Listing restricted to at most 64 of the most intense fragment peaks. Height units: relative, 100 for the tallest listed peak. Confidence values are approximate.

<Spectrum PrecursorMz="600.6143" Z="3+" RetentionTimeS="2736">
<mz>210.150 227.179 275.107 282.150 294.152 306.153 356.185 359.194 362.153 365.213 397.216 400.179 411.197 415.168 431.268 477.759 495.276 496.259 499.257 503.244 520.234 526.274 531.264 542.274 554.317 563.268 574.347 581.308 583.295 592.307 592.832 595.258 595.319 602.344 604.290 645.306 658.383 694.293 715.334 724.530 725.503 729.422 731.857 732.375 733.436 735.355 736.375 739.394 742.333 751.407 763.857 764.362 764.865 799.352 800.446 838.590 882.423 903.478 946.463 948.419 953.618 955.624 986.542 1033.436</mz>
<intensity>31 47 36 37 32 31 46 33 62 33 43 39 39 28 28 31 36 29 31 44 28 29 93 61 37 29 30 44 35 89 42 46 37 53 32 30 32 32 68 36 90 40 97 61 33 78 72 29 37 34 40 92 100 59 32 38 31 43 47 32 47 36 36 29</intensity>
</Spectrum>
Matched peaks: 400.179 = y6²⁺, 531.264 = y4-CH4SO, 581.308 = b6, 595.258 = y4, 715.334 = y11²⁺, 731.857 = y12-CH4SO²⁺, 735.355 = y6-CH4SO, 742.333 = y5, 763.857 = y12²⁺, 799.352 = y6, 882.423 = y7-CH4SO, 1033.436 = y8
Matches:
#1 AAMPPLWSFGFWM[Oxidation]SR | 90%
Precursor error: -6.3 ppm
Intensity explained: 23%
Backbone bonds with an ion: 7 of 14
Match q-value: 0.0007
Precursor neutral mass: 1798.821 Da
Stretches of unproven order: A1-M3, P5-L6, S8-F9, W12-R15

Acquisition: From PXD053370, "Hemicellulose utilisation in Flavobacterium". Sample species: Flavobacterium sp. F52. Experimental condition: strain: DSM2064 (UW101); material: whole cells; medium: minimal A medium with xyloglucan. Digestion: trypsin. The measurements were made on Orbitrap Fusion.